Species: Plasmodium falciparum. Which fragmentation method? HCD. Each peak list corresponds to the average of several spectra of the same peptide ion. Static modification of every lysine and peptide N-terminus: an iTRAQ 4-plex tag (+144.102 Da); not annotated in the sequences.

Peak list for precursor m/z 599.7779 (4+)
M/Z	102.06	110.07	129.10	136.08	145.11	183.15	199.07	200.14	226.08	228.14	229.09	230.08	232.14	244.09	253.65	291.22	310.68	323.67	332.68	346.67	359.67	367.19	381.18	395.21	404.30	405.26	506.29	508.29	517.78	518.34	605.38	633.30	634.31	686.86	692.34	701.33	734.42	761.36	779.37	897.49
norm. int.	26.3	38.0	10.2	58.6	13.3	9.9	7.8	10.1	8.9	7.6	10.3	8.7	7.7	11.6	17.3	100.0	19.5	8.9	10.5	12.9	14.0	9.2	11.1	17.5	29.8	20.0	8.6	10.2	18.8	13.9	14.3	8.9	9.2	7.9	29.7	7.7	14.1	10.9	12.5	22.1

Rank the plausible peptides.
SYIS(ph)DSEENIHYESNIK
How sure: 90%
Not ruled out: SYISDS(ph)EENIHYESNIK [10%]

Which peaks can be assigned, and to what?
[(102.06, "imm(E)"), (110.07, "imm(H)"), (136.08, "imm(Y)"), (145.11, "cleaved tag"), (200.14, "int NI-CO"), (226.08, "int EN-H2O"), (228.14, "int NI"), (232.14, "b1"), (244.09, "int EN"), (291.22, "y1"), (395.21, "b2"), (404.30, "y2"), (508.29, "b3"), (517.78, "y7^2+"), (518.34, "y3"), (605.38, "y4"), (686.86, "y10-H2O^2+"), (692.34, "b5-H3PO4"), (701.33, "b11-H3PO4^2+"), (734.42, "y5"), (779.37, "b6-H3PO4"), (897.49, "y6")]